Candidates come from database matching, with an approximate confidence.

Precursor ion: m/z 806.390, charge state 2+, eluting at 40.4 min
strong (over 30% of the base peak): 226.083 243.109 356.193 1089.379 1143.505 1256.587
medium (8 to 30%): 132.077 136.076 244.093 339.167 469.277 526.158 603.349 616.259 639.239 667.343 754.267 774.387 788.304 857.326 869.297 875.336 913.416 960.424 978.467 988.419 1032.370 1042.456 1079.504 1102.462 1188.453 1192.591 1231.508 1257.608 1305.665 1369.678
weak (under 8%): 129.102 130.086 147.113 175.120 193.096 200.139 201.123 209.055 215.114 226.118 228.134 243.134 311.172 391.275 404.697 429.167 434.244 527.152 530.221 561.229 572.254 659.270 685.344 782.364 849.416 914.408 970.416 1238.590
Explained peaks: 147.113 y1 +K, 667.343 y6, 782.364 y7 +D, 913.416 y8 +M, 1042.456 y9 +E, 1143.505 y10 +T, 572.254 y10²⁺, 1256.587 y11 +L, 1369.678 y12 +I, 685.344 y12²⁺, 243.109 b2 +NQ, 356.193 b3 +I, 469.277 b4 +L, 129.102 y1-H2O, 130.086 y1-NH3, 603.349 y6-CH4SO, 849.416 y8-CH4SO, 1079.504 y10-CH4SO, 1192.591 y11-CH4SO, 1238.590 y11-H2O, 1305.665 y12-CH4SO, 226.083 b2-NH3, 339.167 b3-NH3, 215.114 a2, 774.387 parent-CH4SO²⁺
Candidate: NQILTEMDGM[+15.9949]STKK, probability 99%
Monoisotopic mass: 1610.7644 Da
Share of listed intensity explained: 55%
From protein: Transitional endoplasmic reticulum ATPase (VCP, P55072)
Residues the ladder does not order: N1-Q2, G9-K13

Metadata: Material from Homo sapiens was analysed. Precursors were fragmented using HCD.